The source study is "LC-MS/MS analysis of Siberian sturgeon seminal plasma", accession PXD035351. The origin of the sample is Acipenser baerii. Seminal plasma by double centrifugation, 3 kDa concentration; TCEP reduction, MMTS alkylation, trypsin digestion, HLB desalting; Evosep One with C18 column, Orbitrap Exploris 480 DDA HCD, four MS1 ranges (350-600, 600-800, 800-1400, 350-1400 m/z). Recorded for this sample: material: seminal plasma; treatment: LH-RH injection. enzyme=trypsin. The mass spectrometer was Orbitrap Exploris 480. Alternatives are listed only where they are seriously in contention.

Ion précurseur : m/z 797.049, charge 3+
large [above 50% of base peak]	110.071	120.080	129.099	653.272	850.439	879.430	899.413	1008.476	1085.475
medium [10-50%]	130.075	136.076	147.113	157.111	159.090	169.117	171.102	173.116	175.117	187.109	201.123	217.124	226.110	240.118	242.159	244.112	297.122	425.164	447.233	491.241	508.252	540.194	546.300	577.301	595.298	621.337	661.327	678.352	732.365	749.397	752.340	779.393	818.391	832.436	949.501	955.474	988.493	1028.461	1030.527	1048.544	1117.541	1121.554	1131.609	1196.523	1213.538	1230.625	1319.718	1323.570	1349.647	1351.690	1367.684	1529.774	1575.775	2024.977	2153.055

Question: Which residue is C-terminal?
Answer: Arginine, i.e. R.

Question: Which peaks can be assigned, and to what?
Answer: 110.071 [imm H], 120.080 [imm F], 130.075 [y2-NH3^2+], 175.117 [y1], 425.164 [y3], 508.252 [b4], 540.194 [y4], 621.337 [b5], 653.272 [y5], 661.327 [b6-NH3], 678.352 [b6], 732.365 [b7-NH3], 749.397 [b7], 752.340 [y6], 832.436 [b8-H2O], 850.439 [b8], 899.413 [y7], 1028.461 [y8], 1030.527 [b10-H2O], 1048.544 [b10], 1085.475 [y9], 1196.523 [y10-NH3], 1213.538 [y10], 1323.570 [y11-H2O]

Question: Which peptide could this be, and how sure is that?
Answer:
- LQEHIGATPTQQGEFVIDC[+45.9877]TR - 99%
Probably mixed in: MLGGNIEFADVGSQR (2+, m/z 797.39): 447.233 [y4], 546.300 [y5], 879.430 [y8], 1008.476 [y9], 1121.554 [y10], 1349.647 [y13]